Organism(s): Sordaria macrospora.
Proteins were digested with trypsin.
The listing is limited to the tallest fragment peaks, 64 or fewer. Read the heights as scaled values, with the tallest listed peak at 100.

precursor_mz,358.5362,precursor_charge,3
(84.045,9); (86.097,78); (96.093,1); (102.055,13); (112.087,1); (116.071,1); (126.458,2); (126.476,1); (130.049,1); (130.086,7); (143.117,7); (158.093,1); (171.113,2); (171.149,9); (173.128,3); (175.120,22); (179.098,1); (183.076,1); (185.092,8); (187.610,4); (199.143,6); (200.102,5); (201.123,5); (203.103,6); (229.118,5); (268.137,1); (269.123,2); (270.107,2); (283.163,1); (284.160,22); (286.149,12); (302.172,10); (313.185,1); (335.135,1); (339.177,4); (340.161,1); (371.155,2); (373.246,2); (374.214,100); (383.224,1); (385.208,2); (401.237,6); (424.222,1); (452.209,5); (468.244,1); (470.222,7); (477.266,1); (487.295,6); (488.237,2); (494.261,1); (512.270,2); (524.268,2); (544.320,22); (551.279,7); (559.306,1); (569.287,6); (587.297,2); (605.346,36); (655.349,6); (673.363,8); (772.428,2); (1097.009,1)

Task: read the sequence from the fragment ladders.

The precursor has m/z 358.5362 and charge 3+, which gives a neutral mass of 1072.587 Da.

The y-ion series, read from the C-terminus, with a start of 19.018 (water plus a proton):
y1 175.120: +156.102 = R
y3 374.214: +199.094 = a gap (could be A + Q, in either order)
y4 487.295: +113.081 = L/I
y5 544.320: +57.025 = G
y6 673.363: +129.043 = E
y7 772.428: +99.065 = V
MH+ minus the last y ion: 301.17 = a stretch that the mass alone does not identify

b ions in order from the N-terminus, measured from a proton (1.007):
b2 203.103: +202.096 = a gap (could be A + M, or T + T, in either order)
b3 302.172: +99.069 = V
b4 401.237: +99.065 = V
b(n) 587.297: +186.060 = a gap (could be W, or A + D, or E + G, in either order)

That gives (202.096 Da)VVEGL(199.094 Da)R; these steps do not settle the rest. L = Leu or Ile.

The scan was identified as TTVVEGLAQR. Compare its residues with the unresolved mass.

202.096 Da is TT, whose residues add up to 202.095.
199.094 Da is AQ, whose residues add up to 199.096.
Calculated mass 1072.588 Da; observed 1072.587 Da.

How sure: very strong
Peak assignments:
immonium E-H2O	84.045
immonium L/I	86.097
immonium E	102.055
immonium R-NH3	112.087
GL-CO internal	143.117
y_1-NH3	158.093
GL internal	171.113
VV-CO internal	171.149
TV-CO internal	173.128
y_1	175.120
y_3-NH3++	179.098
b_2-H2O	185.092
y_3++	187.610
VV internal	199.143
AQ internal	200.102
TV internal	201.123
b_2	203.103
VE internal	229.118
b_3-H2O	284.160
y_2-NH3	286.149
b_3	302.172
LAQ internal	313.185
a_4	373.246
y_3	374.214
b_4-H2O	383.224
VVEG internal	385.208
b_4	401.237
y_4	487.295
b_5-H2O	512.270
y_5	544.320
a_6	559.306
b_6-H2O	569.287
b_6	587.297
y_6-H2O	655.349
y_6	673.363
y_7	772.428